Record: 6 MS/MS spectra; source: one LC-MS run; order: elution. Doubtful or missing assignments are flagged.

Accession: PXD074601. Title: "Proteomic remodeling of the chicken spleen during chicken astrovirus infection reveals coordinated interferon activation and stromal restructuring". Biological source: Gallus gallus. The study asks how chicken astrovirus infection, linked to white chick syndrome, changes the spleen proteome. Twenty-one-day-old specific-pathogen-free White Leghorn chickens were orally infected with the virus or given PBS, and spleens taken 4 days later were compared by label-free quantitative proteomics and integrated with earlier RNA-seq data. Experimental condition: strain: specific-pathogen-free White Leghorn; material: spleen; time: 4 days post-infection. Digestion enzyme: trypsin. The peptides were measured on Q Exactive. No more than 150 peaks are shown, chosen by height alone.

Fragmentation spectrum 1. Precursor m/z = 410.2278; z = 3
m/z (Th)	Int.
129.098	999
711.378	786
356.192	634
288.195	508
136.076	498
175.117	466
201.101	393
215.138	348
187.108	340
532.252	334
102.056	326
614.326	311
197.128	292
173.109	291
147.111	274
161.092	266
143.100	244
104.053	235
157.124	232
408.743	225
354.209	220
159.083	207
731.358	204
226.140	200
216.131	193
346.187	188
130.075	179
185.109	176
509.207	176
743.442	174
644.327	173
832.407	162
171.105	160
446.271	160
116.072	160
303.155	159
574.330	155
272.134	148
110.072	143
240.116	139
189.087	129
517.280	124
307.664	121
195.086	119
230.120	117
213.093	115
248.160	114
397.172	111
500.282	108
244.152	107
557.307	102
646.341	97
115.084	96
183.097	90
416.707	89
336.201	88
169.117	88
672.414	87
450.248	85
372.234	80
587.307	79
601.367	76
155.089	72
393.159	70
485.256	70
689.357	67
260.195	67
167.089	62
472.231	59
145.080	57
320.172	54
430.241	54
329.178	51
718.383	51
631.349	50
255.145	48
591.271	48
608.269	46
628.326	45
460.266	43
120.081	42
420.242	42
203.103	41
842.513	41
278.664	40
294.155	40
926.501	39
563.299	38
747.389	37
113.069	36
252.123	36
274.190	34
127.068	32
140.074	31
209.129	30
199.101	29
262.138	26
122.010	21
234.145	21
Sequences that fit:
* TSLSKPPSSAPR at M+1 (99%)
Share of listed intensity explained: 20%; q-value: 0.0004; Species: Gallus gallus; Order not fixed by the main ion series: T1-S2, S9-P11
Fragment matches: a2 161.092 | y1 175.117 | b2 189.087 | y2-NH3 255.145 | y6 2+ 307.664 | y7 2+ 356.192 | y8 2+ 420.242 | y4 430.241 | y5 517.280 | y6 614.326 | y7 711.378 | y9 926.501

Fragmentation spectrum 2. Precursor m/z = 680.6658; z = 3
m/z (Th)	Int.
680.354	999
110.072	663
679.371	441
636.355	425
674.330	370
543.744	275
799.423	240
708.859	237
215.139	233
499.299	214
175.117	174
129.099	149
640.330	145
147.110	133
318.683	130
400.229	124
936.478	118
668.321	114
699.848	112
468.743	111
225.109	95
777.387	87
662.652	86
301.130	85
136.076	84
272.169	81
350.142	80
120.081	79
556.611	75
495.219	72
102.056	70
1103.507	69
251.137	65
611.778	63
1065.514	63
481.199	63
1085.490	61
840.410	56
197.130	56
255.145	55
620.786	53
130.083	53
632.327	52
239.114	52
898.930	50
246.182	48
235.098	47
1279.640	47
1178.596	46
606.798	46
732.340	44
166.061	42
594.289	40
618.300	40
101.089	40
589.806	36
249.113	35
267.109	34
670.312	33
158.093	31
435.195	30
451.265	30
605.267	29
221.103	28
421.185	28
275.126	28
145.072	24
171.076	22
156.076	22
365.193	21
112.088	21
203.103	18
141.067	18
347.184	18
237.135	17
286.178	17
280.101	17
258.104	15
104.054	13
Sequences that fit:
* ELENHHTLEHYHVQPR at M+1 (99%)
Share of listed intensity explained: 59%; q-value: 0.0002; Order not fixed by the main ion series: E1-L2
Fragment matches: a1 102.056 | immonium H 110.072 | immonium Y 136.076 | y1-NH3 158.093 | y1 175.117 | a2 215.139 | internal-HT-H2O 221.103 | internal-HV 237.135 | internal-HT 239.114 | y2-NH3 255.145 | internal-EH 267.109 | y2 272.169 | internal-HH 275.126 | internal-HY 301.130 | y5 2+ 318.683 | internal-HVQ 365.193 | y3 400.229 | y7 2+ 468.743 | y4 499.299 | b9-NH3 2+ 543.744 | y13 3+ 556.611 | y9 2+ 589.806 | b5-H2O 605.267 | b10-H2O 2+ 611.778 | b10 2+ 620.786 | y5 636.355 | y10 2+ 640.330 | p-H2O 3+ 674.330 | y11-H2O 2+ 699.848 | y11 2+ 708.859 | y12 2+ 777.387 | y6 799.423 | y14 2+ 898.930 | y7 936.478 | y8 1065.514 | b9-H2O 1085.490 | b9 1103.507 | y9 1178.596 | y10 1279.640

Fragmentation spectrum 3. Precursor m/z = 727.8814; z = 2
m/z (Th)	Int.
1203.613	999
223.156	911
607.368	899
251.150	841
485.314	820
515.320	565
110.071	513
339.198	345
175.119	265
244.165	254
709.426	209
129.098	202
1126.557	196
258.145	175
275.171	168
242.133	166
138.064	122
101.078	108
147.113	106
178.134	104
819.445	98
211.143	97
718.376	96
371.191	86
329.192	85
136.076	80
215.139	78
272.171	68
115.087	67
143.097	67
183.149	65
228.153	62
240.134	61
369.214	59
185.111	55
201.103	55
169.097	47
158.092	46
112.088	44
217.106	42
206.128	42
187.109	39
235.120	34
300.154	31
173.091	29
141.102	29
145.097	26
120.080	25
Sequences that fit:
* HLPASEPDPHVVR at M+1 (35%)
Fragment matches: immonium H 110.071 | immonium R-NH3 112.088 | internal-PA-CO 141.102 | y1-NH3 158.092 | internal-PA 169.097 | y1 175.119 | internal-LP-CO 183.149 | internal-LP 211.143 | a2 223.156 | internal-PH 235.120 | b2 251.150 | internal-LPAS 369.214 | y5 607.368 | p-H2O 2+ 718.376 | y7 819.445 | y11 1203.613

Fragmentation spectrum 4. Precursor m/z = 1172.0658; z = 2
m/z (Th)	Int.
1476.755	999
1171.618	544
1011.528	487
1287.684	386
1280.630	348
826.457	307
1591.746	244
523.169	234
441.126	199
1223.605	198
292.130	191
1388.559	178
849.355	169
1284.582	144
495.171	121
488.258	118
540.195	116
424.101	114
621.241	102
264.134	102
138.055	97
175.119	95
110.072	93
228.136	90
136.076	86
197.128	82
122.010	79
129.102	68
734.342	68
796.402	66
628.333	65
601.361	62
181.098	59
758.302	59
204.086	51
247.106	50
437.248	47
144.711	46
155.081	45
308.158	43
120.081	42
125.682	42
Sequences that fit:
* QYC[Methylthio]VVLDPVGPN[Deamidated]GQPQLGQQR (99%)
Precursor mass error: +1.0 ppm; Share of listed intensity explained: 60%; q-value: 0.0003; Species: Gallus gallus; Order not fixed by the main ion series: Q1-Y2, V5-L6, P8-V9, P11-N12, G13-Q14, P15-L17, G18-Q20
Fragment matches: immonium Y 136.076 | internal-GP 155.081 | y1 175.119 | internal-PV 197.128 | a2 264.134 | b2 292.130 | b3-NH3 424.101 | b3 441.126 | y4 488.258 | b4-NH3 523.169 | b4 540.195 | b6-H2O 734.342 | y15 2+ 796.402 | y7 826.457 | b7-H2O 849.355 | y9 1011.528 | y11 1223.605 | y12 1280.630 | y14 1476.755

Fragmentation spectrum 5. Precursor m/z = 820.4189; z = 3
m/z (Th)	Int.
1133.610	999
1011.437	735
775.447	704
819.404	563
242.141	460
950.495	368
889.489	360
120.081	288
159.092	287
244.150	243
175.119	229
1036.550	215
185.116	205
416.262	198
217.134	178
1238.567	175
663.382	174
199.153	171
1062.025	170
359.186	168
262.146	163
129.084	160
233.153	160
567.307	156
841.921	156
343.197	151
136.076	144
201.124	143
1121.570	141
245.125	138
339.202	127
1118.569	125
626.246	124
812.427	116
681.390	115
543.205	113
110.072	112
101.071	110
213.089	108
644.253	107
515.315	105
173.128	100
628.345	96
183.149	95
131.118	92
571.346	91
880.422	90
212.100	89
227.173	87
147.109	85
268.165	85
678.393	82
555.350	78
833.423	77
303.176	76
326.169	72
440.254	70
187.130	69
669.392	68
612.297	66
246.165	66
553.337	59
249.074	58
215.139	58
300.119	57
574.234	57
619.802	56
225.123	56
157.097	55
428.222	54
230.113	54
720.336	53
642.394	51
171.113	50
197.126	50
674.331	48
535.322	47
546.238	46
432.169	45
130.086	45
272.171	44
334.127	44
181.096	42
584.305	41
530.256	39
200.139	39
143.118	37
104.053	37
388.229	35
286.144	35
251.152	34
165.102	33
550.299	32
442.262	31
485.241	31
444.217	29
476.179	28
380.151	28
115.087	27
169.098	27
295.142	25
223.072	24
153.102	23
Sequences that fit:
* LQTPIGAPSDDQTPFNPYVLQR at M+2 (98%)
Share of listed intensity explained: 38%; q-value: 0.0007; Species: Gallus gallus; Order not fixed by the main ion series: L1-T3, G6-A7, P8-T13, Y18-V19
Fragment matches: immonium Q 101.071 | immonium F 120.081 | immonium Y 136.076 | y1 175.119 | b2-NH3 225.123 | internal-PIG 268.165 | internal-PSD 300.119 | y2 303.176 | b3-NH3 326.169 | internal-PIGA 339.202 | b3 343.197 | y6 2+ 388.229 | y3 416.262 | b4 440.254 | b5-H2O 535.322 | internal-PSDDQ 543.205 | b5 553.337 | y9 2+ 567.307 | internal-PSDDQT 644.253 | b7-H2O 663.382 | y5 678.393 | b7 681.390 | y6 775.447 | y15-NH3 2+ 880.422 | y7 889.489 | y8 1036.550 | y9 1133.610

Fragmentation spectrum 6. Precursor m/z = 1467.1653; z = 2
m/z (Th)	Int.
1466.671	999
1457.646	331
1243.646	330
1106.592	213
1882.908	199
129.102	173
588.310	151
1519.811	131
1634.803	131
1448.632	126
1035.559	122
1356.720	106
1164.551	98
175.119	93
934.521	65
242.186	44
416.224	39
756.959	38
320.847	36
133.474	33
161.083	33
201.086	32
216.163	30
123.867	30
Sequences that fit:
* EMDNDMTNVTFDYLHATAFQGTALAR at M+1 (85%)
Share of listed intensity explained: 79%; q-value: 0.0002; Order not fixed by the main ion series: E1-D5, M6-V9, T10-F11, A18-A25
Fragment matches: y1 175.119 | y9 934.521 | y10 1035.559 | y11 1106.592 | y21 2+ 1164.551 | y12 1243.646 | y13 1356.720 | p-H2O 2+ 1457.646 | p 2+ 1466.671 | y14 1519.811 | y15 1634.803 | y17 1882.908